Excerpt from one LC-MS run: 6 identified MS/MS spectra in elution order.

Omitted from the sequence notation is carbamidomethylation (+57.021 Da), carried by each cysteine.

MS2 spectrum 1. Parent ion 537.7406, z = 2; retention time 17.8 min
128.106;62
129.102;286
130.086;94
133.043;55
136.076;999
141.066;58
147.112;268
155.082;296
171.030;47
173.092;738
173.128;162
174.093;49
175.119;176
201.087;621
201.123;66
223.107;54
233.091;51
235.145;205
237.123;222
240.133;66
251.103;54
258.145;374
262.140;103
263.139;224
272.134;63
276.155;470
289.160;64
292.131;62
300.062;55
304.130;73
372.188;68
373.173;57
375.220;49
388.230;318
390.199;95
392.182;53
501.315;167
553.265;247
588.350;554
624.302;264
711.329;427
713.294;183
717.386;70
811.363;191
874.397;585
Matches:
  AEYSAYQDK - secure, 99%
Chemical formula: C47H67N11O18
Intensity explained: 54%
Precursor neutral mass: 1073.467 Da
Assignments:
- y1-H2O, 129.10
- y1-NH3, 130.09
- immonium Y, 136.08
- y1, 147.11
- a2, 173.09
- a2 isotope, 174.09
- b2, 201.09
- internal YS-CO, 223.11
- internal YS-H2O, 233.09
- internal YS, 251.10
- y2, 262.14
- internal YQ, 292.13
- y3-H2O, 372.19
- y3-NH3, 373.17
- y3, 390.20
- y4, 553.27
- y5, 624.30
- y6, 711.33
- y7, 874.40

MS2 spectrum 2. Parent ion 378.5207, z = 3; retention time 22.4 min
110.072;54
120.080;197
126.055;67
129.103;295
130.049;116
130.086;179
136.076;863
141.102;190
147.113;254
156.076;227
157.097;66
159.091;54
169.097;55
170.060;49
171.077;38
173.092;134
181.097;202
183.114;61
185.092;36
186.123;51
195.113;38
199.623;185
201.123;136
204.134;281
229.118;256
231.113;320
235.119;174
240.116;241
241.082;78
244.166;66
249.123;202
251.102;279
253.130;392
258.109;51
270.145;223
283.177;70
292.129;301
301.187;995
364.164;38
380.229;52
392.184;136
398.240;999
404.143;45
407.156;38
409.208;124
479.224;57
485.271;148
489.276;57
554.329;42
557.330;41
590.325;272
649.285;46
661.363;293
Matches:
  LDYQESPPGK - secure, 99%
Chemical formula: C50H76N12O18
Intensity explained: 56%
Species: Bos taurus
Precursor neutral mass: 1132.540 Da
Assignments:
- y1-H2O, 129.10
- y1-NH3, 130.09
- immonium Y, 136.08
- y1, 147.11
- internal SP-CO, 157.10
- internal SP, 185.09
- y2-H2O, 186.12
- internal PP, 195.11
- y4++, 199.62
- a2, 201.12
- y2, 204.13
- b2, 229.12
- internal QE, 258.11
- y3-H2O, 283.18
- internal YQ, 292.13
- y3, 301.19
- y4-H2O, 380.23
- b3, 392.18
- y4, 398.24
- internal DYQ, 407.16
- y5, 485.27
- b5, 649.29

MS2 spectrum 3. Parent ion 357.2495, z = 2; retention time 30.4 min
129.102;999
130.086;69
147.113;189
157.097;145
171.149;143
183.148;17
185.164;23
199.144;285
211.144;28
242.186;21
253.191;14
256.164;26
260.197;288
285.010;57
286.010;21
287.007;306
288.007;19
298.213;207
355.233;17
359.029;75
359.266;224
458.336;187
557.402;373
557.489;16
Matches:
  GVVVVLK - secure, 99%
Chemical formula: C34H64N8O8
Intensity explained: 85%
Precursor neutral mass: 712.484 Da
Assignments:
- a2, 129.10
- y1-NH3, 130.09
- y1, 147.11
- b2, 157.10
- internal VV-CO, 171.15
- internal VV, 199.14
- y2-H2O, 242.19
- b3, 256.16
- y2, 260.20
- internal VVV, 298.21
- b4, 355.23
- y3, 359.27
- y4, 458.34
- y5, 557.40

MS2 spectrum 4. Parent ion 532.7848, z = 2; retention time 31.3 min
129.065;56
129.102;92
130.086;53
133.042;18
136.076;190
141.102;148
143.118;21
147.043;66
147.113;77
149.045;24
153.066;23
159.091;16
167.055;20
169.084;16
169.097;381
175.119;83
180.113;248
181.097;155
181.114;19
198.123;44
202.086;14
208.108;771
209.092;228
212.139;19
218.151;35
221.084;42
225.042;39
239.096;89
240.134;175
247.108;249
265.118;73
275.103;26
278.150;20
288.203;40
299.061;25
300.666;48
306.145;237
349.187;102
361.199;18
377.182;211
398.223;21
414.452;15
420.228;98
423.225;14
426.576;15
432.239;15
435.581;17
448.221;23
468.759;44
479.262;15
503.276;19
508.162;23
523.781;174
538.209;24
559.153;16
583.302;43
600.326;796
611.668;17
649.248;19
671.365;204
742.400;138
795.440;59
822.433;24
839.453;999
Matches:
  QPPAAPAAWR - secure, 99%
Chemical formula: C49H73N15O12
Intensity explained: 70%
Species: Canis lupus
Precursor neutral mass: 1063.555 Da
Assignments:
- internal PA-CO, 141.10
- immonium W, 159.09
- internal PA, 169.10
- y1, 175.12
- a2, 198.12
- b2-H2O, 208.11
- b2-NH3, 209.09
- internal PAA, 240.13
- y5++, 300.67
- b3-NH3, 306.15
- y2, 361.20
- b4-NH3, 377.18
- y8++, 420.23
- y3, 432.24
- b5-NH3, 448.22
- y9++, 468.76
- internal PAAPAA, 479.26
- y4, 503.28
- p-H2O++, 523.78
- y5-NH3, 583.30
- y5, 600.33
- y6, 671.37
- y7, 742.40
- y8-NH3, 822.43
- y8, 839.45

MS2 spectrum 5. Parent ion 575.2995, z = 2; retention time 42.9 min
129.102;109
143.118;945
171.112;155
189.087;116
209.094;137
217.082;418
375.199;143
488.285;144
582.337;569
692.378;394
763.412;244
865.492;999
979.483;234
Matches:
  GISEAGFLNNK - secure, 99%
Chemical formula: C50H80N14O17
Intensity explained: 63%
Precursor neutral mass: 1148.584 Da
Assignments:
- y1-H2O, 129.10
- a2, 143.12
- b2, 171.11
- internal SE-CO, 189.09
- internal SE, 217.08
- y3, 375.20
- y4, 488.29
- y6, 692.38
- y7, 763.41
- y9, 979.48

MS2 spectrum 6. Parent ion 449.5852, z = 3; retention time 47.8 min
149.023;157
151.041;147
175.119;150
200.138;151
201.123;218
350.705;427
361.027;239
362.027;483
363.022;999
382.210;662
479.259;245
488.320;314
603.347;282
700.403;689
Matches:
  VGAGPPPAPDLSLR - probable, 90%
Chemical formula: C60H99N17O18
Intensity explained: 61%
Precursor neutral mass: 1345.734 Da
Assignments:
- y1, 175.12
- a3, 200.14
- internal LS, 201.12
- y6++, 350.71
- b5, 382.21
- b6, 479.26
- y4, 488.32
- y5, 603.35
- y6, 700.40

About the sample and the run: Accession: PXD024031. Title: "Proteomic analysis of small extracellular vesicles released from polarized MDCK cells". Organism(s): Canis lupus familiaris. Serum-free media cleared by stepwise centrifugation and 0.22 µm filtration; sEVs pelleted by ultracentrifugation (P100); TCA precipitation; DTT/iodoacetic acid; trypsin; SCX and C18 tip cleanup; EASY-nLC 1200 with Q Exactive Plus, data-dependent MS/MS. Sample conditions: strain: MDCK; material: small extracellular vesicles (100,000 g pellet) from conditioned medium; medium: culture medium without fetal bovine serum. Cleavage enzyme: trypsin.